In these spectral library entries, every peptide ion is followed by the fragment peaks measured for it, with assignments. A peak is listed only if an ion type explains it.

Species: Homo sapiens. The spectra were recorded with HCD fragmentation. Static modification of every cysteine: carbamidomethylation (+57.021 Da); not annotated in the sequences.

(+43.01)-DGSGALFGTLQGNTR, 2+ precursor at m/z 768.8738
120.081  44 = imm. F
159.040  44 = b1
172.072  29 = GN internal
175.119  100 = y1
184.072  47 = GSG-H2O internal
202.082  40 = GSG internal
216.061  95 = b2
216.098  54 = NT internal
242.149  82 = LQ internal
255.108  33 = GNT-H2O internal
258.156  91 = y2-H2O
273.119  80 = GNT internal
276.167  56 = y2
285.083  148 = b3-H2O
303.093  65 = b3
342.104  680 = b4-H2O
360.115  583 = b4
373.183  31 = y3-NH3
403.157  27 = a5
413.141  124 = b5-H2O
431.151  771 = b5
447.230  191 = y4
526.225  34 = b6-H2O
544.236  107 = b6
557.279  33 = y5-H2O
558.263  39 = y5-NH3
575.290  219 = y5
688.373  187 = y6
789.419  144 = y7
828.432  119 = y8-H2O
846.442  959 = y8
975.500  96 = y9-H2O
993.511  1000 = y9
1088.587  73 = y10-H2O
1089.571  34 = y10-NH3
1106.594  441 = y10
1177.635  68 = y11
1234.660  80 = y12
Match probability: 0.99

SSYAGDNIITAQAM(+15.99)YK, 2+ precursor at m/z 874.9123
136.075  951 = imm. Y
320.124  663 = b3-H2O
338.136  338 = b3
407.160  182 = YAGD internal
457.213  156 = y3
528.255  177 = y4
581.228  156 = b6
656.313  125 = y5
677.265  173 = b7-H2O
727.355  287 = y6
808.362  200 = b8
828.391  901 = y7
941.477  1000 = y8
1054.587  227 = y9
1168.624  187 = y10
Match probability: 0.99

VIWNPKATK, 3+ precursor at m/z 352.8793
74.061  19 = y1^2
84.082  164 = imm. K-NH3
86.097  1000 = imm. L/I
87.056  32 = imm. N
129.102  250 = y1-H2O
130.086  74 = y1-NH3
147.113  141 = y1
159.092  466 = imm. W
185.165  528 = a2
213.160  60 = b2
226.155  83 = PK internal
248.161  55 = y2
272.176  81 = IW-CO internal
297.193  29 = PKA internal
300.172  70 = IW internal
301.131  89 = WN internal
319.199  92 = y3
329.698  39 = y6^2
340.201  15 = NPK internal
398.242  34 = PKAT internal
411.235  31 = NPKA internal
414.223  95 = y7-NH3^2
422.738  168 = y7^2
447.292  47 = y4
479.280  70 = y8^2
526.334  47 = y5-H2O
544.346  463 = y5
640.373  49 = y6-H2O
641.365  44 = y6-NH3
658.389  213 = y6
844.461  63 = y7
Match probability: 0.99